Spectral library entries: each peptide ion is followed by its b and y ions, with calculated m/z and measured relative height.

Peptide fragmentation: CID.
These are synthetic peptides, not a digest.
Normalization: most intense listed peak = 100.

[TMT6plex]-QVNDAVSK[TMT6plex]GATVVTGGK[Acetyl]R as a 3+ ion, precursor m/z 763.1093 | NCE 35
[230.137]=9 y4^2
[330.195]=3 y6^2
[345.224]=4 y2
[358.229]=11 b1
[457.297]=7 b2
[459.267]=5 y4
[465.772]=1 y9^2
[560.315]=10 y5
[571.340]=6 b3
[650.885]=16 b8^2
[659.383]=13 y6
[672.912]=7 y11^2
[679.396]=8 b9^2
[686.367]=56 b4
[714.914]=16 b10^2
[716.428]=15 y12^2
[757.404]=5 b5
[758.452]=2 y7
[765.962]=5 y13^2
[801.480]=100 y14^2
[814.972]=14 b12^2
[856.473]=12 b6
[858.994]=6 y15^2
[859.500]=17 y8
[864.506]=21 b13^2
[915.030]=12 b14^2
[916.015]=19 y16^2
[930.537]=5 y9
[943.505]=15 b7
[965.550]=29 y17^2
[972.052]=8 b16^2
[987.558]=19 y10
[1057.104]=25 b17^2
[1431.848]=2 y12

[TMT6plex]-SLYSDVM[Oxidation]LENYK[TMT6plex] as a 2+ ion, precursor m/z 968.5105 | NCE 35
[376.276]=33 y1
[430.286]=33 b2
[593.350]=33 b3
[653.382]=50 y3
[795.409]=100 b5
[894.477]=33 b6
[895.509]=33 y5
[1141.612]=33 y7
[1283.639]=17 b9
[1343.671]=17 y9
[1560.745]=17 b11

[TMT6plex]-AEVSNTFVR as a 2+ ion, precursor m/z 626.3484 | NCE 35
[274.187]=8 y2
[301.207]=31 b1
[421.256]=11 y3
[430.250]=97 b2
[476.248]=3 y8^2
[522.303]=14 y4
[529.318]=61 b3
[616.350]=42 b4
[636.346]=11 y5
[723.378]=50 y6
[730.393]=36 b5
[822.447]=100 y7
[831.441]=78 b6
[951.489]=69 y8
[978.509]=86 b7
[1077.578]=81 b8

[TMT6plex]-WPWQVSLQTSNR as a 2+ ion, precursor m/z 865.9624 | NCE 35
[376.194]=6 y3
[416.250]=30 b1
[477.242]=2 y4
[513.302]=1 b2
[605.300]=3 y5
[658.341]=4 y11^2
[699.382]=3 b3
[718.384]=5 y6
[805.416]=11 y7
[827.440]=10 b4
[904.485]=8 y8
[926.509]=6 b5
[1013.541]=4 b6
[1032.543]=6 y9
[1126.625]=5 b7
[1218.623]=5 y10
[1254.683]=5 b8
[1315.675]=100 y11
[1355.731]=3 b9
[1556.806]=3 b11

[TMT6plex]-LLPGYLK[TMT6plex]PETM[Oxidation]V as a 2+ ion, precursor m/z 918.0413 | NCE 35
[343.254]=6 b1
[456.338]=11 b2
[592.265]=2 y5
[622.413]=5 b7^2
[690.376]=1 y10^2
[735.460]=6 b9^2
[773.476]=2 b5
[785.984]=4 b10^2
[859.502]=3 b11^2
[886.560]=100 b6
[949.523]=2 y6
[1062.607]=1 y7
[1243.818]=5 b7
[1379.744]=13 y10
[1492.828]=2 y11

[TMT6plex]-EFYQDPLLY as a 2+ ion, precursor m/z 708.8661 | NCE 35
[295.165]=9 y2
[505.302]=100 y4
[620.329]=9 y5
[797.403]=13 b4
[912.430]=43 b5
[1122.567]=78 b7
[1235.651]=4 b8

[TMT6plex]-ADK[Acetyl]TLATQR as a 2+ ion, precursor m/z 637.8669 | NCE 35
[301.207]=14 b1
[303.178]=5 y2
[344.197]=7 b4^2
[345.201]=2 y6^2
[400.739]=3 b5^2
[404.225]=6 y3
[416.234]=100 b2
[436.258]=3 b6^2
[475.262]=13 y4
[486.782]=10 b7^2
[487.767]=3 y8^2
[550.811]=4 b8^2
[586.340]=14 b3
[588.346]=12 y5
[687.387]=23 b4
[689.394]=15 y6
[800.472]=32 b5
[859.500]=99 y7
[871.509]=43 b6
[972.556]=17 b7
[974.527]=20 y8
[1100.615]=15 b8

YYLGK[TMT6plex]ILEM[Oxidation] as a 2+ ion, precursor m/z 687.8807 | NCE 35
[295.096]=24 y2
[327.134]=27 b2
[408.180]=27 y3
[427.752]=5 b5^2
[440.218]=10 b3
[468.275]=6 y6^2
[484.294]=15 b6^2
[497.239]=2 b4
[521.264]=23 y4
[524.817]=91 y7^2
[540.836]=21 b7^2
[605.358]=82 b8^2
[606.349]=13 y8^2
[854.497]=42 b5
[878.522]=10 y5
[935.543]=62 y6
[967.581]=79 b6
[1048.627]=24 y7
[1080.666]=100 b7
[1209.708]=38 b8

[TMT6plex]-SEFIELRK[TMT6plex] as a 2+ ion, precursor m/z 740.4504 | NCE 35
[317.202]=7 b1
[376.276]=43 y1
[444.297]=1 y5^2
[446.245]=26 b2
[517.832]=26 y6^2
[532.377]=7 y2
[552.816]=13 b7^2
[582.353]=3 y7^2
[593.313]=19 b3
[645.461]=100 y3
[706.397]=19 b4
[774.503]=10 y4
[835.440]=88 b5
[887.588]=11 y5
[948.524]=10 b6
[1034.656]=28 y6
[1104.625]=31 b7
[1163.699]=10 y7